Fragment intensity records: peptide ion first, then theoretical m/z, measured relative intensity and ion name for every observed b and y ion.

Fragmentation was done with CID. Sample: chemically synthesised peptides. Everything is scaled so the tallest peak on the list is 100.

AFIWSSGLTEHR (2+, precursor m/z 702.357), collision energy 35
886.438[100] [y8]
1072.517[64] [y9]
593.304[63] [y10 2+]
536.762[55] [y9 2+]
799.406[48] [y7]
712.374[35] [y6]
518.276[30] [b4]
542.268[28] [y4]
666.838[21] [y11 2+]
1229.595[17] [b11]
605.308[17] [b5]
963.493[16] [b9]
312.178[13] [y2]
332.197[12] [b3]
441.220[10] [y3]
219.113[8] [b2]
1185.601[7] [y10]
862.446[6] [b8]
1092.536[5] [b10]
615.301[5] [b11 2+]
443.723[4] [y8 2+]
749.362[4] [b7]
400.206[2] [y7 2+]

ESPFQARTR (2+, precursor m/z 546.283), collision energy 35
481.762[100] [y8 2+]
438.246[31] [y7 2+]
816.400[7] [b7]
408.704[6] [b7 2+]
276.167[5] [y2]
917.448[5] [b8]
503.305[4] [y4]
217.082[3] [b2]
175.119[3] [y1]
432.268[2] [y3]
778.432[2] [y6]
461.203[2] [b4]
631.363[2] [y5]
875.485[1] [y7]
316.185[1] [y5 2+]
589.262[1] [b5]
314.135[1] [b3]
660.299[1] [b6]
252.156[1] [y4 2+]
962.517[1] [y8]

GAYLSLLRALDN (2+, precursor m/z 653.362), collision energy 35
1058.636[100] [b10]
588.310[49] [y5]
248.088[44] [y2]
874.515[42] [b8]
701.394[35] [y6]
587.335[34] [b11 2+]
945.552[25] [b9]
432.209[25] [y4]
901.510[24] [y8]
718.413[21] [b7]
1173.663[20] [b11]
529.821[17] [b10 2+]
605.329[16] [b6]
589.332[13] [y10 2+]
814.478[12] [y7]
361.172[9] [y3]
405.213[7] [b4]
292.129[7] [b3]
492.245[6] [b5]
473.279[5] [b9 2+]
1014.594[4] [y9]
437.761[2] [b8 2+]
451.259[1] [y8 2+]
351.201[1] [y6 2+]
1177.658[1] [y10]

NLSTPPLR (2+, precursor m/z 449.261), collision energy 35
670.388[100] [y6]
228.134[43] [b2]
482.309[32] [y4]
583.356[23] [y5]
416.214[12] [b4]
315.166[9] [b3]
392.240[2] [y7 2+]
385.256[1] [y3]
175.119[1] [y1]
723.404[1] [b7]
241.658[1] [y4 2+]
783.472[1] [y7]
513.267[1] [b5]
292.182[1] [y5 2+]
610.320[1] [b6]
288.203[1] [y2]

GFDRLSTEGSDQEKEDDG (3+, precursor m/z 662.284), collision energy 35
897.892[100] [b16 2+]
840.379[47] [b15 2+]
711.810[31] [b13 2+]
775.858[22] [b14 2+]
955.406[20] [b17 2+]
583.260[18] [b11 2+]
563.231[17] [y5]
647.289[17] [b12 2+]
906.432[15] [b8]
692.273[14] [y6]
540.210[10] [y10 2+]
525.746[10] [b10 2+]
820.332[10] [y7]
676.341[8] [b6]
777.389[8] [b7]
935.359[7] [y8]
604.731[7] [y11 2+]
453.719[7] [b8 2+]
589.309[7] [b5]
1079.412[7] [y10]
963.453[6] [b9]
511.699[6] [y9 2+]
482.230[6] [b9 2+]
890.877[5] [y16 2+]
1050.485[5] [b10]
468.183[4] [y8 2+]
435.136[4] [y4]
476.225[3] [b4]
410.670[3] [y7 2+]
1165.512[3] [b11]
1022.391[3] [y9]
964.411[3] [y17 2+]
306.093[3] [y3]
698.771[2] [y13 2+]
320.124[2] [b3]
833.364[2] [y15 2+]
191.066[2] [y2]
389.198[1] [b7 2+]
755.313[1] [y14 2+]
338.674[1] [b6 2+]
655.255[1] [y12 2+]
1422.613[1] [b13]
205.097[1] [b2]
1208.455[1] [y11]
282.119[1] [y5 2+]
1293.571[1] [b12]
1309.503[1] [y12]
295.158[1] [b5 2+]

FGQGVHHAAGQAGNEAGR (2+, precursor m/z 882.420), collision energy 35
1138.535[100] [y12]
1001.476[87] [y11]
930.439[63] [y10]
859.402[49] [y9]
763.363[40] [b7]
1275.594[39] [y13]
626.305[36] [b6]
834.401[34] [b8]
638.300[27] [y13 2+]
905.438[21] [b9]
674.322[17] [y7]
716.345[15] [y15 2+]
603.284[14] [y6]
1090.518[12] [b11]
808.885[11] [y17 2+]
1161.555[11] [b12]
1461.662[10] [b15]
569.771[9] [y12 2+]
962.459[7] [b10]
581.281[7] [b12 2+]
303.178[7] [y3]
802.380[5] [y8]
780.375[3] [y16 2+]
731.335[3] [b15 2+]
1332.619[3] [b14]
1218.576[3] [b13]
687.835[3] [y14 2+]
1589.720[3] [b17]
489.246[3] [b5]
432.220[3] [y4]
546.263[3] [y5]
1532.699[2] [b16]
766.853[2] [b16 2+]
1374.662[2] [y14]
390.177[1] [b4]
1431.684[1] [y15]
333.156[1] [b3]
666.813[1] [b14 2+]
465.723[1] [y10 2+]
430.204[1] [y9 2+]
545.763[1] [b11 2+]
1559.742[1] [y16]
453.222[1] [b9 2+]
501.242[1] [y11 2+]

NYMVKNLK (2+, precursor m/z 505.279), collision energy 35
732.444[100] [y6]
601.403[43] [y5]
448.257[38] [y7 2+]
409.154[28] [b3]
278.114[24] [b2]
374.240[21] [y3]
863.444[12] [b7]
366.725[9] [y6 2+]
750.360[4] [b6]
432.226[3] [b7 2+]
147.113[3] [y1]
260.197[3] [y2]
895.507[2] [y7]
636.317[2] [b5]
301.205[1] [y5 2+]
508.222[1] [b4]
251.671[1] [y4 2+]

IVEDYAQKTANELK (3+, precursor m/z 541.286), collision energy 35
705.349[100] [y12 2+]
754.883[15] [y13 2+]
213.160[6] [b2]
640.828[6] [y11 2+]
583.314[3] [y10 2+]
681.830[2] [b12 2+]
574.320[1] [y5]
503.282[1] [y4]
501.783[1] [y9 2+]
675.367[1] [y6]
260.197[1] [y2]
342.202[1] [b3]
457.229[1] [b4]
466.264[1] [y8 2+]
738.372[1] [b13 2+]
402.235[1] [y7 2+]
474.245[1] [b8 2+]
819.388[1] [b7]
620.293[1] [b5]
691.330[1] [b6]
803.462[1] [y7]
617.309[1] [b11 2+]
947.483[1] [b8]
560.288[1] [b10 2+]
338.187[1] [y6 2+]
389.239[1] [y3]
1119.568[1] [b10]
1048.531[1] [b9]
931.521[1] [y8]
195.123[1] [y3 2+]

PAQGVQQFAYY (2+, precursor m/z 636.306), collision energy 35
927.468[100] [b9]
1090.532[49] [b10]
345.145[44] [y2]
819.367[42] [y6]
453.246[37] [b5]
856.431[19] [b8]
709.363[18] [b7]
563.250[17] [y4]
581.304[16] [b6]
691.309[15] [y5]
416.182[8] [y3]
297.156[5] [b3]
182.081[4] [y1]
975.457[3] [y8]
354.177[1] [b4]
918.436[1] [y7]

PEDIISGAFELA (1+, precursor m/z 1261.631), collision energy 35
1172.583[100] [b11]
1059.499[78] [b10]
783.388[26] [b8]
930.457[26] [b9]
568.298[14] [b5]
455.214[9] [b4]
694.341[8] [y7]
920.509[5] [y9]
712.351[5] [b7]
807.425[4] [y8]
655.330[3] [b6]
1035.536[2] [y10]
550.287[2] [y5]
607.309[2] [y6]
479.250[1] [y4]

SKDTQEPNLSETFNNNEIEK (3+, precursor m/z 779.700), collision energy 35
860.411[100] [y7]
824.894[99] [y14 2+]
689.310[82] [b6]
739.344[55] [b13 2+]
1095.993[50] [b19 2+]
1007.479[50] [y8]
665.810[44] [b12 2+]
1031.472[40] [b18 2+]
1013.490[37] [b9]
746.368[33] [y6]
974.930[33] [b17 2+]
1108.527[32] [y9]
632.325[31] [y5]
889.416[27] [y15 2+]
560.267[26] [b5]
853.387[21] [b15 2+]
615.286[20] [b11 2+]
1229.564[20] [b11]
389.239[18] [y3]
507.249[18] [b9 2+]
554.767[17] [y9 2+]
796.365[17] [b14 2+]
1100.522[16] [b10]
1324.602[14] [y11]
1237.570[14] [y10]
504.243[13] [y8 2+]
910.408[12] [b16 2+]
518.282[11] [y4]
276.155[11] [y2]
662.804[10] [y11 2+]
900.406[10] [b8]
1061.482[9] [y18 2+]
719.346[9] [y12 2+]
619.288[8] [y10 2+]
1330.612[6] [b12]
550.765[5] [b10 2+]
953.445[5] [y16 2+]
430.709[3] [y7 2+]
331.161[2] [b3]
432.209[2] [b4]
786.363[2] [b7]
1125.530[1] [y19 2+]
345.159[1] [b6 2+]
1477.681[1] [b13]
316.666[1] [y5 2+]
1551.729[1] [y13]

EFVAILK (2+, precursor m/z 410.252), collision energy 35
260.197[100] [y2]
444.318[31] [y4]
373.281[28] [y3]
543.386[22] [y5]
147.113[4] [y1]
272.197[2] [y5 2+]
277.118[1] [b2]
560.308[1] [b5]
376.187[1] [b3]
673.392[1] [b6]
690.455[1] [y6]